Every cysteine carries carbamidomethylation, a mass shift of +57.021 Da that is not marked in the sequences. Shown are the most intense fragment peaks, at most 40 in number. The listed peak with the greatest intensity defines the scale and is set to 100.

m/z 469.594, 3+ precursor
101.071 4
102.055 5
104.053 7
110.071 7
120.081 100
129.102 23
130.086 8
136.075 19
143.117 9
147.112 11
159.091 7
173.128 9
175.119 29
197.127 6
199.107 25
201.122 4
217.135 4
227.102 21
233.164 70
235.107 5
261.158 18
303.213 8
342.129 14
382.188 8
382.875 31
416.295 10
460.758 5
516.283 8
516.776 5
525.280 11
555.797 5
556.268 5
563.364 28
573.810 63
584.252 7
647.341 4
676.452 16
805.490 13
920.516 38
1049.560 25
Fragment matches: 102.055 [Imm-E], 120.081 [Imm-F], 175.119 [y1], 199.107 [internal PE-CO], 227.102 [internal PE], 233.164 [a2], 261.158 [b2], 303.213 [y2], 342.129 [internal PED], 382.875 [y9^3+], 416.295 [y3], 460.758 [y7^2+], 516.283 [y8-H2O^2+], 525.280 [y8^2+], 563.364 [y4], 573.810 [y9^2+], 584.252 [internal PEDEI], 647.341 [y10^2+], 676.452 [y5], 805.490 [y6], 920.516 [y7], 1049.560 [y8]
Best match: IFPEDEIFLKR
Probability correct: 99%
Theoretical neutral mass: 1405.7606 Da; Backbone bonds with an ion: 10 of 10; Protein: m7GpppX diphosphatase (100121865, A0A7M7GFC5); Species: Nasonia vitripennis; Neutral mass: 1405.760 Da; Residues the ladder does not order: none

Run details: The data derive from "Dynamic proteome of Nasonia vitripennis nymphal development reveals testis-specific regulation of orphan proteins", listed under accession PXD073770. In terms of species, the sample is from Nasonia vitripennis. Enzyme used for proteolysis: trypsin. Instrument | Q Exactive HF.